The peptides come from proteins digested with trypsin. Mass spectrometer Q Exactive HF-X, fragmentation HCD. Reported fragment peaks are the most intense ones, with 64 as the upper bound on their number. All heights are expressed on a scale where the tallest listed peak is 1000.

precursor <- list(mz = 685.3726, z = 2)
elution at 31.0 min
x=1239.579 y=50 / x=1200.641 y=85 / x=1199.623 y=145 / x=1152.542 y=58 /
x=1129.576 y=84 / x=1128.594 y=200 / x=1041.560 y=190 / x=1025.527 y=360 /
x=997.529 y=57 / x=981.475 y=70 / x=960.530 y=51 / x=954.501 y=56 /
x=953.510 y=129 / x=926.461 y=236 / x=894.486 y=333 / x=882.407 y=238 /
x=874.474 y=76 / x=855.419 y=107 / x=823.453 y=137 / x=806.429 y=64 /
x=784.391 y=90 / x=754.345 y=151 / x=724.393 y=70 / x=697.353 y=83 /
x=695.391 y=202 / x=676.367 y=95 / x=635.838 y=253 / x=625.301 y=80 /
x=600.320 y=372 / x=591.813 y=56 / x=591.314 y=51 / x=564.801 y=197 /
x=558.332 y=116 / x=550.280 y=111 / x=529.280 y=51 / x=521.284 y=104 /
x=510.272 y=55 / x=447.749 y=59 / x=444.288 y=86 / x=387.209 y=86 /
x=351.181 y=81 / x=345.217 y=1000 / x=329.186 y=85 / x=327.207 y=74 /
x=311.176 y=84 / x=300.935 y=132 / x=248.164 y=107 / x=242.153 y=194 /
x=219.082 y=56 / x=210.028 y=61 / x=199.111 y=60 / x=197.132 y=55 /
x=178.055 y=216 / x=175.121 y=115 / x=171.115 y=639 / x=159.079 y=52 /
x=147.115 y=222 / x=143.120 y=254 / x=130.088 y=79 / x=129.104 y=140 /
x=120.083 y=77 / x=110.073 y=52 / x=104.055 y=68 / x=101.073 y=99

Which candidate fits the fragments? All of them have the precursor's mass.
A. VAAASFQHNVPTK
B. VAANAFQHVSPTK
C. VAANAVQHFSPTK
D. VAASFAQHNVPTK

Choice D (VAASFAQHNVPTK). In terms of matched b and y ions, the counts are 17 for A, 11 for B, 11 for C and 21 for D.

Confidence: very high
Fragment assignments: 147.115 = y1 +K, 248.164 = y2 +T, 345.217 = y3 +P, 444.288 = y4 +V, 558.332 = y5 +N, 695.391 = y6 +H, 823.453 = y7 +Q, 894.486 = y8 +A, 447.749 = y8²⁺, 1041.560 = y9 +F, 521.284 = y9²⁺, 1128.594 = y10 +S, 564.801 = y10²⁺, 1199.623 = y11 +A, 600.320 = y11²⁺, 635.838 = y12²⁺ +A, 171.115 = b2 +VA, 242.153 = b3 +A, 329.186 = b4 +S, 926.461 = b9, 1025.527 = b10 +V, 129.104 = y1-H2O, 130.088 = y1-NH3, 327.207 = y3-H2O, 806.429 = y7-NH3, 591.314 = y11-H2O²⁺, 311.176 = b4-H2O, 529.280 = b6-H2O, 143.120 = a2, 997.529 = a10, 676.367 = precursor-H2O²⁺, 159.079 = internal AS, 197.132 = internal VP, 199.111 = internal PT, 351.181 = internal HNV, 101.073 = immonium Q, 110.073 = immonium H, 120.083 = immonium F, 591.813 = y11-H2O²⁺ M+1